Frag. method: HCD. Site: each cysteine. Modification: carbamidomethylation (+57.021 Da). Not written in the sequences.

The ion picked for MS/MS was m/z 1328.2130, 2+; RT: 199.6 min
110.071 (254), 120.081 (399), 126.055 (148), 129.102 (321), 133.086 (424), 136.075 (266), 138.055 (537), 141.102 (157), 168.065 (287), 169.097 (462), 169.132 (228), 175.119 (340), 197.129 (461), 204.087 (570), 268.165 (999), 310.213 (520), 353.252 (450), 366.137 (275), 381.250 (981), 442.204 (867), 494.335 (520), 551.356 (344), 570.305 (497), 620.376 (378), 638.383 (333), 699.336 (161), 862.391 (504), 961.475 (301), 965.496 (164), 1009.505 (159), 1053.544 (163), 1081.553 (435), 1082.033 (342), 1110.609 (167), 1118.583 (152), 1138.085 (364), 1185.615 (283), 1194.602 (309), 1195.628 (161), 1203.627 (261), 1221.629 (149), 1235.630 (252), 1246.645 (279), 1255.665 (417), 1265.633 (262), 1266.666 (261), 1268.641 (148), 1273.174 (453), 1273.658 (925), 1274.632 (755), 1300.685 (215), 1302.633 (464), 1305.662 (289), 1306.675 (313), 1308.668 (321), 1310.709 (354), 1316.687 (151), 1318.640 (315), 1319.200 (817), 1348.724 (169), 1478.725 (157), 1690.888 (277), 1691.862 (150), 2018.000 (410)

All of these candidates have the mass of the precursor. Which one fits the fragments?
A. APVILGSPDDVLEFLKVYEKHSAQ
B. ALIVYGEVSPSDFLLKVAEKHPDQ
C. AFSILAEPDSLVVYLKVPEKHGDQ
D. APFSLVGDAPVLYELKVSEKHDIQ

Option: A; peptide: APVILGSPDDVLEFLKVYEKHSAQ.

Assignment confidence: 99%
Labelled peaks: 268.165 b3; 381.250 b4; 442.204 y4; 1319.200 precursor-H2O^2; 310.213 int. PVI; 494.335 b5; 862.391 y7; 570.305 y5; 169.097 b2; 197.129 int. PV; 353.252 a4; 1081.553 y19^2; 2018.000 y17; 120.081 immonium F; 620.376 b7-H2O; 1138.085 y20^2; 551.356 b6; 638.383 b7; 1306.675 b13; 961.475 y8; 1185.615 y10-NH3; 1246.645 b23-NH3^2; 1690.888 y14; 136.075 immonium Y; 110.071 immonium H; 1235.630 y22-NH3^2; 169.132 int. PV-CO; 965.496 b10; 699.336 y6; 1009.505 y17^2; 141.102 a2